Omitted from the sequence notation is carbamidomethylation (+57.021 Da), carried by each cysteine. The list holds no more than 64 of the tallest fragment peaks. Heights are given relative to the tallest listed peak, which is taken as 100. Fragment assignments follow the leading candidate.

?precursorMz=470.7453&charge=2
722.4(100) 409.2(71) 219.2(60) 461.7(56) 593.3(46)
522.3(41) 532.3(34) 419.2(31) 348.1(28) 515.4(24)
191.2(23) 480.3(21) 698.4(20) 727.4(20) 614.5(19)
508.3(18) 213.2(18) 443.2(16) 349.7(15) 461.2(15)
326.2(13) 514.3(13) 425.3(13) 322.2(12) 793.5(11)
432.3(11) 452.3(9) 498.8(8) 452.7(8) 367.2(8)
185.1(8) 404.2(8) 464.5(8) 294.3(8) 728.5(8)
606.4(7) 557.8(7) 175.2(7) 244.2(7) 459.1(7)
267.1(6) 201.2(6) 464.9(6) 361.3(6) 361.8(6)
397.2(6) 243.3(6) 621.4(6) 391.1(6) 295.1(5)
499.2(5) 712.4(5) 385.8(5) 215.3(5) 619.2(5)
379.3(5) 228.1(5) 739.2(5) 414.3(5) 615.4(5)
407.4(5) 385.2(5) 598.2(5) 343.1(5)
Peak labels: 722.4 = y6; 409.2 = y3; 219.2 = b2; 461.7 = p-H2O 2+; 593.3 = y5; 522.3 = y4; 532.3 = b5; 419.2 = b4; 348.1 = b3; 191.2 = a2; 514.3 = b5-H2O; 322.2 = y2; 793.5 = y7; 175.2 = y1; 201.2 = b2-H2O; 397.2 = y7 2+; 619.2 = b6
Match: FAEALSFR - 0.99
PTMs: none
Precursor error: -5.7 ppm
Explained intensity: 56%
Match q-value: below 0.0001
Neutral mass: 939.476 Da

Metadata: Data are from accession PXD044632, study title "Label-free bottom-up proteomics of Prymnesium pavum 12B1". The sample was taken from Prymnesium parvum. Protease used: trypsin. The fragmentation method was CID, and the measurements were made on Orbitrap Fusion. Expect fragment mass errors of up to 0.5 m/z.